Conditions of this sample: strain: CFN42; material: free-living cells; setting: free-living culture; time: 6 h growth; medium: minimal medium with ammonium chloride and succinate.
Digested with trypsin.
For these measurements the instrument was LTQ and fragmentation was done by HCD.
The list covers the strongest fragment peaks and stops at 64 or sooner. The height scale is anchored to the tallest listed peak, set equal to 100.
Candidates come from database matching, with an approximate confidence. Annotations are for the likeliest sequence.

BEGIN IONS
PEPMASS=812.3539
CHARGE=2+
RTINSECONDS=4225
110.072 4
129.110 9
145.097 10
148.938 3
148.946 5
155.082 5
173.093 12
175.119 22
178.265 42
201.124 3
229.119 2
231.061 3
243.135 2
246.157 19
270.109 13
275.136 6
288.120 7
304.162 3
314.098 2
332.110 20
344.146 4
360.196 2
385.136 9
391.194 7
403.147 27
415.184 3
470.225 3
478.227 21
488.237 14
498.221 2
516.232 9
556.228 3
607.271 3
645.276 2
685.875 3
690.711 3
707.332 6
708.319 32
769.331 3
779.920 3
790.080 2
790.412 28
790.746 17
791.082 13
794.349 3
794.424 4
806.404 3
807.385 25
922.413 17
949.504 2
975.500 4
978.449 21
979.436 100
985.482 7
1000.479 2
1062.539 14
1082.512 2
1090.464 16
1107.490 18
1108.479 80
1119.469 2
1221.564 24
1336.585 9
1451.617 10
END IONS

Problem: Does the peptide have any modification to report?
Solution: Yes, the following: deamidation on Q11.

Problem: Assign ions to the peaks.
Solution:
| m/z | ion |
|---|---|
| 145.097 | a2 |
| 155.082 | b2-H2O |
| 173.093 | b2 |
| 175.119 | y1 |
| 201.124 | int VT |
| 229.119 | int DL |
| 231.061 | int DD |
| 243.135 | int LE |
| 270.109 | b3-H2O |
| 288.120 | b3 |
| 304.162 | y2 |
| 314.098 | int TDD-H2O |
| 332.110 | int TDD |
| 344.146 | int DDL |
| 385.136 | b4-H2O |
| 391.194 | y3 |
| 403.147 | b4 |
| 415.184 | int DLEG |
| 478.227 | y4 |
| 488.237 | a5 |
| 498.221 | b5-H2O |
| 516.232 | b5 |
| 607.271 | y5 |
| 645.276 | b6 |
| 708.319 | y6 |
| 807.385 | y7 |
| 922.413 | y8 |
| 979.436 | y9 |
| 1090.464 | y10-H2O |
| 1108.479 | y10 |
| 1221.564 | y11 |
| 1336.585 | y12 |
| 1451.617 | y13 |

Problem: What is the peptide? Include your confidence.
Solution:
* ATDDLEGDVTQ[Deamidated]SSER (confidence 0.99)